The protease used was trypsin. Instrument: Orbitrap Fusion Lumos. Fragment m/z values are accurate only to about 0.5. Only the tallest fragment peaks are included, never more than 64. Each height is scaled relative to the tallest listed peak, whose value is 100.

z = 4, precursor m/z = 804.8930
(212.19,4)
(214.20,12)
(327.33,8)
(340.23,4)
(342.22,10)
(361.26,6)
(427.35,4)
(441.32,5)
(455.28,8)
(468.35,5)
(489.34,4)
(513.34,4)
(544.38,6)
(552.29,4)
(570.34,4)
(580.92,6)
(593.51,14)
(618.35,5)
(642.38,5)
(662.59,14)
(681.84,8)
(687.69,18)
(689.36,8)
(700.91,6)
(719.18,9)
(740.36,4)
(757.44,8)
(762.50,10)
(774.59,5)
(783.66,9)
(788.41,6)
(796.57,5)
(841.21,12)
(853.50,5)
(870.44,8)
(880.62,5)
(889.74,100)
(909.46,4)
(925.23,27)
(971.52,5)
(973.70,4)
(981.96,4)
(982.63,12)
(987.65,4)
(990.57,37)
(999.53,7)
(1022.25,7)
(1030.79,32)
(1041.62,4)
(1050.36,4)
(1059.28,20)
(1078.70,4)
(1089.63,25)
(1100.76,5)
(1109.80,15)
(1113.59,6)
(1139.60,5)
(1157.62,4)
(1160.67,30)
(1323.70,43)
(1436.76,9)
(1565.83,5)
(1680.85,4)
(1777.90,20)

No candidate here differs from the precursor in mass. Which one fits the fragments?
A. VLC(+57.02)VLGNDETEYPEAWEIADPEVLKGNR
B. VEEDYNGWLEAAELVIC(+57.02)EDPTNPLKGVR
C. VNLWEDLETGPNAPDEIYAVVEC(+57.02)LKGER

Chosen: C (VNLWEDLETGPNAPDEIYAVVEC(+57.02)LKGER). b and y ion matches: 2 for A, 2 for B and 34 for C.

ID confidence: secure
Explained peaks: 214.20 (b2), 327.33 (b3), 361.26 (y3), 489.34 (y4), 513.34 (b4), 580.92 (y10^2+), 593.51 (y15^3+), 642.38 (b5), 662.59 (y11^2+), 687.69 (y18^3+), 719.18 (y12^2+), 757.44 (b6), 762.50 (y6), 783.66 (y13^2+), 841.21 (y14^2+), 853.50 (b7-NH3), 870.44 (b7), 880.62 (y15-H2O^2+), 889.74 (y15^2+), 925.23 (y16^2+), 971.52 (a8), 981.96 (y17^2+), 990.57 (y8), 999.53 (b8), 1030.79 (y18^2+), 1059.28 (y19^2+), 1089.63 (y9), 1109.80 (y20^2+), 1139.60 (b10-H2O), 1157.62 (b10), 1160.67 (y10), 1323.70 (y11), 1436.76 (y12), 1565.83 (y13), 1680.85 (y14), 1777.90 (y15)